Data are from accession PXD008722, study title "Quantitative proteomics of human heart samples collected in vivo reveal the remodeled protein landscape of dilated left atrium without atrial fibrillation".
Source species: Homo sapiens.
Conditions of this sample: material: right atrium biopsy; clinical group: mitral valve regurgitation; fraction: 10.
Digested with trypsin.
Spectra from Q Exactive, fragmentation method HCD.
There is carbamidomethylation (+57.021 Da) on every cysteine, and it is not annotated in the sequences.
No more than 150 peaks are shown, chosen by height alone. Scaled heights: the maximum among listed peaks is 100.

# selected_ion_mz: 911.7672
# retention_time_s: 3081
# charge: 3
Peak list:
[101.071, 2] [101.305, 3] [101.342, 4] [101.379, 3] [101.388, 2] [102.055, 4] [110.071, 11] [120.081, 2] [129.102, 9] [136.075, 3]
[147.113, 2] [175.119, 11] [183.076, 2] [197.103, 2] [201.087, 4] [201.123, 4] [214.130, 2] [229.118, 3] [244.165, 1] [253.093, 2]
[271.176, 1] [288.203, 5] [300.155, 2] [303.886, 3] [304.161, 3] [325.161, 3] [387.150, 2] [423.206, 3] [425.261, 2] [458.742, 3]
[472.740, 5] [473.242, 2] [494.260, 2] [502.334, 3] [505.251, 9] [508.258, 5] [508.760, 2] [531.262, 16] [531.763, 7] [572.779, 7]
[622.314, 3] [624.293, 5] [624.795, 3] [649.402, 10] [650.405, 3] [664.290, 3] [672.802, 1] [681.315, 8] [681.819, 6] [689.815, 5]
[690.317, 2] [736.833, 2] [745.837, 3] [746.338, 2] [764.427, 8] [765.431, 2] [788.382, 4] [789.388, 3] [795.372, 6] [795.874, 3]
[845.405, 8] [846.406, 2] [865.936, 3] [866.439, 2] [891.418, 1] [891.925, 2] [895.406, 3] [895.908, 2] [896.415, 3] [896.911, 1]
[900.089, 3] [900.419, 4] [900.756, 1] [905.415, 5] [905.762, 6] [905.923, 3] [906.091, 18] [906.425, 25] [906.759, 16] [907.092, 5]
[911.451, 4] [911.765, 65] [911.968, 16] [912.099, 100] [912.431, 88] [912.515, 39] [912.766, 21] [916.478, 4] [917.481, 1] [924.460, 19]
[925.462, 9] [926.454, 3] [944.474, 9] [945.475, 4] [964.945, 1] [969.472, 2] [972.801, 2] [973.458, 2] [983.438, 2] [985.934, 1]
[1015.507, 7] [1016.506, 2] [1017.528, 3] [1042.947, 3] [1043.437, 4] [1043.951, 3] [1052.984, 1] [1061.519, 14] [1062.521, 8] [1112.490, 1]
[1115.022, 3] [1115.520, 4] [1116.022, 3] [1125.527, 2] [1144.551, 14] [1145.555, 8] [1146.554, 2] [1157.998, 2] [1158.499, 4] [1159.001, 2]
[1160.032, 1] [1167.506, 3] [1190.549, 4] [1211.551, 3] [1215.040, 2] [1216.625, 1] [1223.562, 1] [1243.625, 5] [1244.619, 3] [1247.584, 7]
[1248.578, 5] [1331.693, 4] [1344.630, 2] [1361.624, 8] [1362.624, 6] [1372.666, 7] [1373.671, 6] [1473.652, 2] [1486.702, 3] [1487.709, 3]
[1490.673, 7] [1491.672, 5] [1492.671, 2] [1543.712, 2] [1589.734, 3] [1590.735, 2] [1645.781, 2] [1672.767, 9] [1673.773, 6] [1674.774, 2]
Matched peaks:
175.119: y1 +R
288.203: y2 +L
502.334: y4 +TI
649.402: y5 +F
764.427: y6 +D
924.460: y7 +C
1061.519: y8 +H
531.262: y8++
1247.584: y10 +GE
624.293: y10++
1361.624: y11 +N
681.315: y11++
1490.673: y12 +E
745.837: y12++
1589.734: y13 +V
795.372: y13++
895.406: y15++ +AE
973.458: y17++ +GV
1115.022: y19++ +PW
214.130: b2 +GR
505.251: b4 +QY
788.382: b6 +PW
845.405: b7 +G
423.206: b7++
944.474: b8 +V
472.740: b8++
1015.507: b9 +A
508.258: b9++
1144.551: b10 +E
572.779: b10++
1243.625: b11 +V
622.314: b11++
1372.666: b12 +E
1486.702: b13 +N
1672.767: b15 +GE
905.415: b16++ +H
1042.947: b18++ +CD
271.176: y2-NH3
672.802: y11-NH3++
1473.652: y12-NH3
736.833: y12-H2O++
964.945: y17-NH3++
197.103: b2-NH3
325.161: b3-NH3
1157.998: b20-H2O++
1158.499: b20-NH3++
1215.040: b21-NH3++
916.478: a8
905.762: p-H2O+++
906.091: p-NH3+++
911.765: p+++
183.076: internal AE-H2O
201.087: internal AE
201.123: internal EV-CO
229.118: internal EV
300.155: internal VAE
101.071: imm. Q
102.055: imm. E
110.071: imm. H
120.081: imm. F
136.075: imm. Y
473.242: b8++ 13C
508.760: b9++ 13C
531.763: y8++ 13C
624.795: y10++ 13C
650.405: y5 13C
681.819: y11++ 13C
746.338: y12++ 13C
765.431: y6 13C
789.388: b6 13C
795.874: y13++ 13C
846.406: b7 13C
895.908: y15++ 13C
896.415: y15++ 13C2
896.911: y15++ 13C3
905.923: b16++ 13C
906.425: p-NH3+++ 13C
906.759: p-NH3+++ 13C2
907.092: p-NH3+++ 13C3
912.099: p+++ 13C
912.431: p+++ 13C2
912.766: p+++ 13C3
917.481: a8 13C
925.462: y7 13C
945.475: b8 13C
1016.506: b9 13C
1062.521: y8 13C
1115.520: y19++ 13C
1116.022: y19++ 13C2
1145.555: b10 13C
1146.554: b10 13C2
1159.001: b20-NH3++ 13C
1244.619: b11 13C
1248.578: y10 13C
1362.624: y11 13C
1373.671: b12 13C
1487.709: b13 13C
1491.672: y12 13C
1492.671: y12 13C2
1590.735: y13 13C
1673.773: b15 13C
1674.774: b15 13C2
Interpretation: GRQYPWGVAEVENGEHCDFTILR
Estimated confidence: high
Modified residues: only the fixed ones
Molecular formula: C120H177N35O37S
Monoisotopic mass: 2732.2765 Da
Backbone bonds with an ion: 17 of 22
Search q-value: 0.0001
Protein: Septin-7 (SEPTIN7, Q16181)
Organism: Homo sapiens
Observed mass: 2732.280 Da